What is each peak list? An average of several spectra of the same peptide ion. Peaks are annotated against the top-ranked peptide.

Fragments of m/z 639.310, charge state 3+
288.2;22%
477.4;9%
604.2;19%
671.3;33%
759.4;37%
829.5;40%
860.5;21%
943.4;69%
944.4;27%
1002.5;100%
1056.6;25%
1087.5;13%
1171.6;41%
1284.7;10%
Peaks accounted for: y2 +IR 288.2, y7 829.5, y8 +N 943.4, y9 +L 1056.6, y10 +D 1171.6, y11 +I 1284.7, b7 860.5, b9 +LN 1087.5, a5 604.2, y8+i 944.4
Call: HDIEHIDLNAPEDEIR (0.90)
Modifications: none | Chemical formula: C81H126N24O30 | Intensity explained: 62% | Bond coverage: 6 of 15 | Residues whose order the peaks leave open: H1-H5, A10-E14, I15-R16

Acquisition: The sample analysed here came from Escherichia coli. The technique used to fragment the peptides was HCD. Expect fragment mass errors of up to 0.5 m/z.